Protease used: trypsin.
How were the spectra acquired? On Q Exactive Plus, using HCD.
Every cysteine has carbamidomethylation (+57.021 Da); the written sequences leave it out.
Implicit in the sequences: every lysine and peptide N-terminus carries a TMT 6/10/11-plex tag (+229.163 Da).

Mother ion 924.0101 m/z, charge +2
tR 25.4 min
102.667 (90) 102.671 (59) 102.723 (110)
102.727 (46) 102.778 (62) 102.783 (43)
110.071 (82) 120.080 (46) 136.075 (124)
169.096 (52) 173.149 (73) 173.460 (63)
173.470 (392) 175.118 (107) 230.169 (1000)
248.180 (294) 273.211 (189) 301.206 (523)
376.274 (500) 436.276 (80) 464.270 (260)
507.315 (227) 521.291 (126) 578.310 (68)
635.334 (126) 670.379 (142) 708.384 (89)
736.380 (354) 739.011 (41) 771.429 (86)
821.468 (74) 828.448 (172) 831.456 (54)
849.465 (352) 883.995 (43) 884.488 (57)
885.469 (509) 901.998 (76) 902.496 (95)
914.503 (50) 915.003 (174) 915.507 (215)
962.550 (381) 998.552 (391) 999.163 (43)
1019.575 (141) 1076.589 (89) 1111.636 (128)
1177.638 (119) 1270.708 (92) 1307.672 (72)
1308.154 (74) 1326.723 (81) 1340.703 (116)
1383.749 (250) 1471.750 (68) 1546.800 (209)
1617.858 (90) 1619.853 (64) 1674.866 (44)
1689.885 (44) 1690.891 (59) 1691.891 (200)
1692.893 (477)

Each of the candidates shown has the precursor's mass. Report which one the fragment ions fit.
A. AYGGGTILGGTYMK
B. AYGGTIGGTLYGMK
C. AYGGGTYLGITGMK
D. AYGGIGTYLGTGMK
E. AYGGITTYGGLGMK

Candidate A. Per candidate, the matched b and y ions number 24 for A, 13 for B, 14 for C, 13 for D and 11 for E.

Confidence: near certain, 99%
Explained peaks: 230.169: intact tag, 301.206: b1, 885.469: y6, 376.274: y1, 998.552: y7, 962.550: b8, 736.380: b6, 849.465: b7, 464.270: b2, 1383.749: y12, 507.315: y2, 915.507: p-H2O++ 13C, 1546.800: y13, 273.211: a1, 915.003: p-H2O++, 828.448: y5, 670.379: y3, 1019.575: b9, 1111.636: y8, 635.334: b5, 521.291: b3, 136.075: Y immonium, 1177.638: b11, 1340.703: b12, 708.384: a6, 1076.589: b10, 771.429: y4, 1326.723: y11, 436.276: a2, 821.468: a7, 578.310: b4, 1471.750: b13, 831.456: b7-H2O